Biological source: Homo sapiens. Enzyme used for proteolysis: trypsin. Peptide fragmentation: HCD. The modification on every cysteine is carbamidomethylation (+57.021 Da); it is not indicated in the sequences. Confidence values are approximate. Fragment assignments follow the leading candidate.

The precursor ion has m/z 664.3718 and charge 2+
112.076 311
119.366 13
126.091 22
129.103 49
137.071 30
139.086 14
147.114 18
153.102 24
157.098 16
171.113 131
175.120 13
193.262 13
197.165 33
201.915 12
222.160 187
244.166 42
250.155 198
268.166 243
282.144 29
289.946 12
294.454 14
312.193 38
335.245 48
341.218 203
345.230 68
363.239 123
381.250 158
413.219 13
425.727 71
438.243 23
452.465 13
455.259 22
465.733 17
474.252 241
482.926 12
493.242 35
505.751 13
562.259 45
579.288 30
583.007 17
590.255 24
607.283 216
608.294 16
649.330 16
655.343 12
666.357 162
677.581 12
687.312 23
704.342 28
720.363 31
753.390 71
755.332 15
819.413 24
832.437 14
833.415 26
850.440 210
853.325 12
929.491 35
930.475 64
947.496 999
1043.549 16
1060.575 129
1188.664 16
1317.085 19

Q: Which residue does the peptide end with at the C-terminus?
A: Lysine (K)

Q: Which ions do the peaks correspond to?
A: 112.08 (a1), 129.10 (y1-18), 147.11 (y1), 244.17 (y2), 250.16 (b2-18), 268.17 (b2), 282.14 (int PPS), 341.22 (y3), 363.24 (b3-18), 381.25 (b3), 425.73 (y8^2+), 455.26 (y4), 465.73 (y9-17^2+), 474.25 (y9^2+), 493.24 (int PPSPN), 607.28 (int PPSPNN), 649.33 (y6-17), 666.36 (y6), 753.39 (y7), 832.44 (y8-18), 833.42 (y8-17), 850.44 (y8), 929.49 (y9-18), 930.48 (y9-17), 947.50 (y9), 1043.55 (y10-17), 1060.58 (y10), 1188.66 (y11)

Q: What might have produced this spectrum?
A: (ac)-PKLPPSPNNPPK (99%)

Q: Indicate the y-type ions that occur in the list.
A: y1, y2, y3, y4, y6, y7, y8, y9, y10 and y11.

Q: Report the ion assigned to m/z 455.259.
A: The ion y4 accounts for m/z 455.259: the last 4 residues (NPPK), charge 1+.